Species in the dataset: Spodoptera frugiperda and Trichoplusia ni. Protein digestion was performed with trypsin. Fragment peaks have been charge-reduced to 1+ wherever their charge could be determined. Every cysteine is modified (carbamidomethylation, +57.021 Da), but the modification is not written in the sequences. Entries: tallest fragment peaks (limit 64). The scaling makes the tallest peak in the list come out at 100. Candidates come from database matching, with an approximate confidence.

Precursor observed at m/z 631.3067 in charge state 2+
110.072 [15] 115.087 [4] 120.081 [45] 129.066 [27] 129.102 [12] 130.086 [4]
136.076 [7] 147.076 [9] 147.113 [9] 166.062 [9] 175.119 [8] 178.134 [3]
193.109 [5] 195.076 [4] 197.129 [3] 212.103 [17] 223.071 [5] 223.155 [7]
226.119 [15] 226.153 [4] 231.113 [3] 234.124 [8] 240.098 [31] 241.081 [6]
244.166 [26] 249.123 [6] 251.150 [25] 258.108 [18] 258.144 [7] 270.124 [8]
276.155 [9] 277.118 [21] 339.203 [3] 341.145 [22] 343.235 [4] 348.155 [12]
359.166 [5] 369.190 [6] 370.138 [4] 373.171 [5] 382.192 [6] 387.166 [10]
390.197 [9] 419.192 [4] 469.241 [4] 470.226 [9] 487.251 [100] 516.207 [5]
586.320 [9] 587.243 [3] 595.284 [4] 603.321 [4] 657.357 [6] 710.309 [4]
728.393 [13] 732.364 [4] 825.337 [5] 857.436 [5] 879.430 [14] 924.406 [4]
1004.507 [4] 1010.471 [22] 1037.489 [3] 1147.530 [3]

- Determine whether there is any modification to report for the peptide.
  No modifications to list.

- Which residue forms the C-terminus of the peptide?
  Lysine, i.e. K.

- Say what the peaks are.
  imm F = 120.08; y1-H2O = 129.10; y1-NH3 = 130.09; y1 = 147.11; int. VP = 197.13; int. PN = 212.10; b2-H2O = 240.10; b2-NH3 = 241.08; int. FE-CO = 249.12; b2 = 258.11; y2-H2O = 258.14; y2 = 276.16; int. FE = 277.12; int. AAVP = 339.20; int. PNE = 341.15; int. FEA = 348.16; y3-NH3 = 373.17; b3-H2O = 387.17; y3 = 390.20; int. FEAA = 419.19; y4-H2O = 469.24; y4-NH3 = 470.23; y4 = 487.25; b4-H2O = 516.21; y5 = 586.32; b5-H2O = 587.24; y6 = 657.36; y7 = 728.39; y8 = 857.44; y9 = 1004.51

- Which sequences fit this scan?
  EQFEAAVPNEK 99%

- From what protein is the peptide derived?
  La-related protein 1 isoform X1 (LOC118281112, A0A9R0E1W7, Spodoptera frugiperda), residues 941 to 951 (not unique: other genes encoding it, 1).

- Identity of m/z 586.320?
  Assignment for m/z 586.320: y5, i.e. the last 5 residues (VPNEK), charge 1+.

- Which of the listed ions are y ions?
  y1, y2, y3, y4, y5, y6, y7, y8 and y9.